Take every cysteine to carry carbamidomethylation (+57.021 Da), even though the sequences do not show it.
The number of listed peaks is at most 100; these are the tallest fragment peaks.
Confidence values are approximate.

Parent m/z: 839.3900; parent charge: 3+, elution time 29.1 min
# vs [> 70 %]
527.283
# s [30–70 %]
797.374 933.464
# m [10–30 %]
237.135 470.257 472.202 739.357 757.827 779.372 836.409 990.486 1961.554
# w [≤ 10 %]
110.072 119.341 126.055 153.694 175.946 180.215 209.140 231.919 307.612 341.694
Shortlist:
* HVTTAEGTPGTTDQEGPPPDGPPEK picked at isotope +1 [90%]
Mods: none; Chemical formula: C106H163N29O42; Source protein: AT-rich interactive domain-containing protein 1A (ARID1A, O14497); Organism: Homo sapiens; Neutral mass: 2515.148 Da (M+1 peak)
Identified fragments: 110.07 is Imm-H; 209.14 is a(2); 237.14 is b(2); 470.26 is y(4); 472.20 is PGTTD internal; 527.28 is y(5); 739.36 is y(7); 779.37 is b(8)-H2O; 797.37 is b(8); 836.41 is y(8); 933.46 is y(9); 990.49 is y(10)

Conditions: Taxon: Homo sapiens. For digestion, trypsin was used. The data were collected using HCD fragmentation.